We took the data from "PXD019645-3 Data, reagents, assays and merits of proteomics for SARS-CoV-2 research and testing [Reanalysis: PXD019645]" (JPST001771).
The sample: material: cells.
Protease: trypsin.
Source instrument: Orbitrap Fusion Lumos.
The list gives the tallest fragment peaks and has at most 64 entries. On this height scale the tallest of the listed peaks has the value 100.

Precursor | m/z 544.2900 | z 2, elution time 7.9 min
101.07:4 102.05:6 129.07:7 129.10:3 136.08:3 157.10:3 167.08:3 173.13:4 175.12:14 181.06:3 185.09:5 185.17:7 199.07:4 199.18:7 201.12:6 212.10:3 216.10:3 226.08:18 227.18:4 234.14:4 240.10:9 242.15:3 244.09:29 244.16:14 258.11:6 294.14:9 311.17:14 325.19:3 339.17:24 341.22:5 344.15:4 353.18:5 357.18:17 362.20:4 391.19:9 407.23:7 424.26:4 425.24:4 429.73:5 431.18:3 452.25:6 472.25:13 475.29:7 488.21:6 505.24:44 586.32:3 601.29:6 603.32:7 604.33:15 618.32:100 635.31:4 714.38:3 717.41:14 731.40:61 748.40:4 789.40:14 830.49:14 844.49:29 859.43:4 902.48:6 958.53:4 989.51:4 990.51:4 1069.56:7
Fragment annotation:
102.05	a(1)
175.12	y(1)
199.18	internal LL-28
216.10	a(2)
226.08	b(2)-18
227.18	internal LL
244.09	b(2)
339.17	b(3)-18
341.22	internal NLL
357.18	b(3)
391.19	y(3)
452.25	b(4)-18
488.21	y(4)-17
505.24	y(4)
601.29	y(5)-17
618.32	y(5)
714.38	y(6)-17
731.40	y(6)
844.49	y(7)
958.53	y(8)
Match: ENLLLNSER
ID confidence: very high, 99%
Modifications: none
Monoisotopic mass: 1086.5669 Da
Matched intensity: 59%
Backbone bonds with an ion: 7 of 8
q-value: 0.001